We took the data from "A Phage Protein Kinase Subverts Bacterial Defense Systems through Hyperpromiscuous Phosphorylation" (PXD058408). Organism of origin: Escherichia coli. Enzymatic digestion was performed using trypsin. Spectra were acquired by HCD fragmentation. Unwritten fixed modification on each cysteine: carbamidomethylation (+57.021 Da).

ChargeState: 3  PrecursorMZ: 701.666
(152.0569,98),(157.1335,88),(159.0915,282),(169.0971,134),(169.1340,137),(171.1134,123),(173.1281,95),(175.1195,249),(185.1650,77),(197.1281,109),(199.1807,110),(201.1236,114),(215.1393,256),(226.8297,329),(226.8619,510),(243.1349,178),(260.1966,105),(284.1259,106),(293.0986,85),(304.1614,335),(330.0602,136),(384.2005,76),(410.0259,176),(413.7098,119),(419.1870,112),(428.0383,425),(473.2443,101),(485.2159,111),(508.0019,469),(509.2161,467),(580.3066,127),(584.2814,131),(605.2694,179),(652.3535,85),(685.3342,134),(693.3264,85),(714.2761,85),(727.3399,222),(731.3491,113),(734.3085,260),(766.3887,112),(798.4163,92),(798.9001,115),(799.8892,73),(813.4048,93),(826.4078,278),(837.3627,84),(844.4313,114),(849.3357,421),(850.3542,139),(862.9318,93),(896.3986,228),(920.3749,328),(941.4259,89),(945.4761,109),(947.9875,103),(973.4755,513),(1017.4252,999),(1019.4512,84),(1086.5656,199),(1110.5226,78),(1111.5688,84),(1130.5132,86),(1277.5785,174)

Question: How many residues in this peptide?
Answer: Residue count: 17.

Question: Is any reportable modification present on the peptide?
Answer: No, none.

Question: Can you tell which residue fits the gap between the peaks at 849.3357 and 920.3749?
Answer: A gap of 71.0392 fits alanine (A), residue mass 71.0371.

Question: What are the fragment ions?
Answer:
y1	175.1195
y2	304.1614
y3	419.1870
y4	605.2694
y5	734.3085
y6	849.3357
y7	920.3749
y8	1017.4252
y8 2+	509.2161
y9	1130.5132
y10	1277.5785
b2	243.1349
b6	727.3399
b7	826.4078
b7 2+	413.7098
b8	973.4755
b9	1086.5656
b12 2+	685.3342
a2	215.1393
a7	798.4163
a8	945.4761
int. PA	169.0971
int. PAD	284.1259
int. FHV	384.2005
int. EAFH	485.2159
int. PADEWD	714.2761
imm(W)	159.0915

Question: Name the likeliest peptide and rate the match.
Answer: LEEAFHVFIPADEWDER
Assignment confidence: 99%